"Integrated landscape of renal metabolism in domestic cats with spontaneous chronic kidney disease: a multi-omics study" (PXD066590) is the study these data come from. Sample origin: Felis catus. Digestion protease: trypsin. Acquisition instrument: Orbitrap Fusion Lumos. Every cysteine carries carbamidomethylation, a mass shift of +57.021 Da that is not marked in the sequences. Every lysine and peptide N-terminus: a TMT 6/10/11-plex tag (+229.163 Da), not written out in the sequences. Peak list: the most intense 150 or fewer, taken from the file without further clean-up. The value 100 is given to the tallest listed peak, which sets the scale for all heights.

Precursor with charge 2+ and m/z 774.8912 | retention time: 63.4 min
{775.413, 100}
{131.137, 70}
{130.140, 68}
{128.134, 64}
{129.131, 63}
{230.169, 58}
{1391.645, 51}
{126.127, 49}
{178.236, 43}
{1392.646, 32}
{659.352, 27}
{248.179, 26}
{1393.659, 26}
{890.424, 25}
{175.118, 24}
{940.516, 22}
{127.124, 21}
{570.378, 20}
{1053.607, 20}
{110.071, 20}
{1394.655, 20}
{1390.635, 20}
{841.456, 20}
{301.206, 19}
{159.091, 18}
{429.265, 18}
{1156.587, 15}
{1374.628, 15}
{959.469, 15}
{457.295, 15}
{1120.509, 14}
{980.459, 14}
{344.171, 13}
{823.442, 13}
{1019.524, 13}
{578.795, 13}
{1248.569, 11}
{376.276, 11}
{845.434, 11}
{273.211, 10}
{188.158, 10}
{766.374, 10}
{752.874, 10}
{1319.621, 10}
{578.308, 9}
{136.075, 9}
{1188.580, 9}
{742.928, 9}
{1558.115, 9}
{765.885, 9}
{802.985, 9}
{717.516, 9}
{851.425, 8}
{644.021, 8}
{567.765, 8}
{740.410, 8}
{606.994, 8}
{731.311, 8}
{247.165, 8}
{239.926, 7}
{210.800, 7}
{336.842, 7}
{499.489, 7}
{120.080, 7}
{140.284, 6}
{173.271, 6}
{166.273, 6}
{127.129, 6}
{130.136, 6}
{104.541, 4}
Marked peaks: 131.137 reporter, 130.140 reporter, 128.134 reporter, 129.131 reporter, 230.169 whole tag, 126.127 reporter, 659.352 b4, 890.424 y7, 175.118 y1, 127.124 reporter, 301.206 b1, 159.091 imm(W), 429.265 b2, 959.469 b6, 1120.509 y9, 344.171 y2-NH3, 1248.569 y10, 845.434 b5, 273.211 a1, 766.374 precursor-NH3 2+, 1188.580 b9, 765.885 precursor-H2O 2+, 127.129 reporter, 130.136 reporter
Sequence: AQTEWNAGTWR 99%
Molecular formula: C66[13C]4H102N19[15N]O20 | Calculated mass: 1547.7684 Da | Organism: Felis catus | Precursor neutral mass: 1547.768 Da